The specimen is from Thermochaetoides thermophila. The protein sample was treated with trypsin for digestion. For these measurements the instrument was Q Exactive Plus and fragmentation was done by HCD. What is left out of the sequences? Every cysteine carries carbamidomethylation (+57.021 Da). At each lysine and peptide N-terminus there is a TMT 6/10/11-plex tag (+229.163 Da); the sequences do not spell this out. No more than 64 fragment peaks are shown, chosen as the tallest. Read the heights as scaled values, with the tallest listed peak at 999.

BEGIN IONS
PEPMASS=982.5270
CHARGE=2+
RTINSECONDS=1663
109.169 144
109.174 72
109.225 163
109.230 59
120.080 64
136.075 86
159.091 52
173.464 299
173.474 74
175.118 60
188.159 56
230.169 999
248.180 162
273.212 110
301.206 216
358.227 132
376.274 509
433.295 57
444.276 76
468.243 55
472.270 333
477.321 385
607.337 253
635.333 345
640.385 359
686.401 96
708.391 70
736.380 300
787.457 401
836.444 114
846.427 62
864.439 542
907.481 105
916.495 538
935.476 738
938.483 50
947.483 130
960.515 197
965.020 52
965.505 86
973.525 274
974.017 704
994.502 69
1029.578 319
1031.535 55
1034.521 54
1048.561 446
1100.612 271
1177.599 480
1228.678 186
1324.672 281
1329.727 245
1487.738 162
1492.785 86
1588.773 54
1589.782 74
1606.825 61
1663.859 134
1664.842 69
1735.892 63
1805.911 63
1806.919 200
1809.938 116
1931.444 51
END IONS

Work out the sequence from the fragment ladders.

Precursor m/z 982.5270, charge 2+, neutral mass 1963.039 Da.

y fragments, read from the C-terminus, starting with one water and one proton (19.018):
y1 376.274: +357.256 = K(+229.16)
y2 477.321: +101.047 = T
y3 640.385: +163.064 = Y
y4 787.457: +147.072 = F
y5 916.495: +129.038 = E
y6 1029.578: +113.083 = L/I
y7 1100.612: +71.034 = A
y8 1228.678: +128.066 = Q
y9 1329.727: +101.049 = T
y10 1492.785: +163.058 = Y
y11 1606.825: +114.040 = N
y12 1663.859: +57.034 = G
Going from the last y ion to the whole peptide (MH+): 300.19 = A with the terminal +229.16

b-ion ladder, read starting at the N-terminus, from a single proton (1.007):
b1 301.206: +300.199 = A with the terminal +229.16
b2 358.227: +57.021 = G
b3 472.270: +114.043 = N
b4 635.333: +163.063 = Y
b5 736.380: +101.047 = T
b6 864.439: +128.059 = Q
b7 935.476: +71.037 = A
b8 1048.561: +113.085 = L/I
b9 1177.599: +129.038 = E
b10 1324.672: +147.073 = F
b11 1487.738: +163.066 = Y
b12 1588.773: +101.035 = T
Spacing between the final b ion and MH+ minus water: 357.26 = K(+229.16)

The peptide comes out as AGNYTQAIEFYTK, calculated mass 1963.046 Da. Telling L from I takes more than these masses.

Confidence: 99%
Matched peaks: y(1)+ = 376.274; y(2)+ = 477.321; y(3)+ = 640.385; y(4)+ = 787.457; y(5)+ = 916.495; y(6)+ = 1029.578; y(7)+ = 1100.612; y(8)+ = 1228.678; y(9)+ = 1329.727; y(10)+ = 1492.785; y(11)+ = 1606.825; y(12)+ = 1663.859; b(1)+ = 301.206; b(2)+ = 358.227; b(3)+ = 472.270; b(4)+ = 635.333; b(5)+ = 736.380; b(6)+ = 864.439; b(7)+ = 935.476; b(8)+ = 1048.561; b(9)+ = 1177.599; b(10)+ = 1324.672; b(11)+ = 1487.738; b(12)+ = 1588.773; b(6)-H2O+ = 846.427; b(8)-NH3+ = 1031.535; a(1)+ = 273.212; a(3)+ = 444.276; a(4)+ = 607.337; a(6)+ = 836.444; a(7)+ = 907.481; precursor-H2O++ = 973.525; precursor-NH3++ = 974.017; F immonium = 120.080; Y immonium = 136.075; tag ion = 230.169; b(12)+ iso1 = 1589.782